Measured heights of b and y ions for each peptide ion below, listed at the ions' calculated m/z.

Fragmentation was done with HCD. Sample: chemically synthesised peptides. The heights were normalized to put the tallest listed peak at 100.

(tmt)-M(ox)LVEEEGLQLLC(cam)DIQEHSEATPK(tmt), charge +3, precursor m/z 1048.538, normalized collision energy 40
376.276 19 y(1)
377.206 9 b(1)
473.328 100 y(2)
490.290 8 b(2)
499.777 4 y(7)++
574.376 15 y(3)
589.358 13 b(3)
645.413 15 y(4)
718.401 11 b(4)
774.456 12 y(5)
822.398 1 y(12)++
847.443 9 b(5)
861.488 26 y(6)
976.486 8 b(6)
998.547 12 y(7)
1033.507 30 b(7)
1127.589 5 y(8)
1146.591 11 b(8)
1255.648 4 y(9)
1274.650 7 b(9)
1368.732 1 y(10)
1387.734 2 b(10)
1483.759 1 y(11)
1643.790 2 y(12)

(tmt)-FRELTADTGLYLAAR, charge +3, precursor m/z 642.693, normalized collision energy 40
175.119 100 y(1)
246.156 11 y(2)
267.173 17 b(2)++
317.193 26 y(3)
331.695 19 b(3)++
377.239 8 b(1)
388.237 4 b(4)++
430.277 38 y(4)
438.761 13 b(5)++
474.279 7 b(6)++
531.793 94 b(7)++
533.340 3 b(2)
582.317 14 b(8)++
593.341 63 y(5)
610.827 90 b(9)++
662.382 6 b(3)
667.369 64 b(10)++
706.425 19 y(6)
748.901 27 b(11)++
763.446 48 y(7)
805.443 5 b(12)++
864.494 75 y(8)
876.480 12 b(14)++
979.521 28 y(9)
1050.558 21 y(10)
1062.578 18 b(7)
1151.605 14 y(11)
1163.626 3 b(8)
1220.647 29 b(9)
1264.690 8 y(12)
1333.731 16 b(10)
1393.732 6 y(13)
1496.795 3 b(11)

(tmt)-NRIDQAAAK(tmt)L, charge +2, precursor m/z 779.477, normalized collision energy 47
344.213 34 b(1)
489.360 16 y(2)
500.314 36 b(2)
560.397 18 y(3)
613.398 13 b(3)
631.434 13 y(4)
702.471 7 y(5)
728.425 100 b(4)
830.530 11 y(6)
856.484 8 b(5)
927.521 5 b(6)
998.558 4 b(7)
1069.595 10 b(8)

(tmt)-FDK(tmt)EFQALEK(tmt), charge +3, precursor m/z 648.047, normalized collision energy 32
376.276 37 y(1)
377.239 12 b(1)
425.265 12 b(3)++
489.787 54 b(4)++
492.266 49 b(2)
505.318 43 y(2)
563.321 48 b(5)++
618.402 45 y(3)
627.350 100 b(6)++
662.869 78 b(7)++
689.440 58 y(4)
719.411 42 b(8)++
725.937 84 y(8)++
783.451 26 y(9)++
783.932 51 b(9)++
817.498 22 y(5)
964.567 20 y(6)
978.566 5 b(4)
1093.609 6 y(7)
1125.635 4 b(5)
1253.693 3 b(6)
1324.730 3 b(7)
1437.814 3 b(8)
1566.857 1 b(9)

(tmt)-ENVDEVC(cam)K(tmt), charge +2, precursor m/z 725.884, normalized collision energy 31
359.213 38 b(1)
376.276 25 y(1)
473.256 32 b(2)
536.306 43 y(2)
572.324 25 b(3)
635.375 39 y(3)
687.351 100 b(4)
764.417 92 y(4)
816.394 38 b(5)
879.444 60 y(5)
915.462 38 b(6)
978.513 17 y(6)
1075.493 22 b(7)
1092.556 46 y(7)